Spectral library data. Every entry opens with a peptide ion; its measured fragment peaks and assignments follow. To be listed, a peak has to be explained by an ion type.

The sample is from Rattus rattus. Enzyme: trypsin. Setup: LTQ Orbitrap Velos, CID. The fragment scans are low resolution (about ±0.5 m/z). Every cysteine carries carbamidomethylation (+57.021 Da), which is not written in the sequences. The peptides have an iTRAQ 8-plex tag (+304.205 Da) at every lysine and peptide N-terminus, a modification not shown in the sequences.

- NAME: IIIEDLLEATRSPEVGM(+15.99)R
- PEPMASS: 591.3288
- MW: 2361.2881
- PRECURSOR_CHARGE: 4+
  peak_mz     Abund       Ion
   352.87       132    y(6)²⁺
   379.26       137      y(3)
   418.32       126      b(1)
   444.94       112    b(5)²⁺
   474.38       290    y(8)²⁺
   478.22        88      y(4)
   524.92       548    y(9)²⁺
   531.36       255      b(2)
   551.35        85 y(10)-H2O²⁺
   558.01       400    b(7)²⁺
   560.46       600   y(10)²⁺
   607.36        79      y(5)
   616.00       186 y(11)-H2O²⁺
   622.54       283    b(8)²⁺
   625.02       999   y(11)²⁺
   644.47       151      b(3)
   658.11       200    b(9)²⁺
   681.55       558   y(12)²⁺
   704.37       305      y(6)
   705.41        88  y(6) M+1
   708.60       169   b(10)²⁺
   786.69       165   b(11)²⁺
   791.50       145      y(7)
   795.74       100   y(14)²⁺
   821.22        67 b(12)-H2O²⁺
   830.24       246   b(12)²⁺
   860.21       101   y(15)²⁺
   888.57       302      b(5)
   889.56       105  b(5) M+1
   943.28        82   b(14)²⁺
  1001.67       320      b(6)
  1002.66       143  b(6) M+1
ID confidence: 0.99